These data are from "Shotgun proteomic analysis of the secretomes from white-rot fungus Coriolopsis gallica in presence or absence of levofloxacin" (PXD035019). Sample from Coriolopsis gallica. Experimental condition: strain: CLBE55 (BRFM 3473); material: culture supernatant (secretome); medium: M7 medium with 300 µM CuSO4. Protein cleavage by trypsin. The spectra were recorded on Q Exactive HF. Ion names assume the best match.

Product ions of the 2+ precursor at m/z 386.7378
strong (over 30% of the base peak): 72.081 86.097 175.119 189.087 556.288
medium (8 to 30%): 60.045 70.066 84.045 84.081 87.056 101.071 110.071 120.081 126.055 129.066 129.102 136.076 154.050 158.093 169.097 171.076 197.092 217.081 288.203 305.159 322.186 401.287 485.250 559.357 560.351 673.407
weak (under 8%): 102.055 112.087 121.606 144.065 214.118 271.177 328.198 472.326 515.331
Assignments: 175.119 y1 +R, 288.203 y2 +L, 401.287 y3 +I, 472.326 y4 +A, 559.357 y5 +S, 673.407 y6 +N, 214.118 b2 +VN, 158.093 y1-NH3, 271.177 y2-NH3, 328.198 y6-H2O 2+, 197.092 b2-NH3, 60.045 immonium S, 72.081 immonium V, 86.097 immonium L/I, 87.056 immonium N, 112.087 immonium R-NH3, 560.351 y5 iso1
Sequences that fit: {"VNSAILR": "99%"}
Mods: none | Molecular formula: C33H61N11O10 | Matched intensity: 45% | Cleavages seen: 6 of 6 | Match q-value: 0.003 | Measured neutral mass: 771.461 Da | Specificity: one end was not made by the enzyme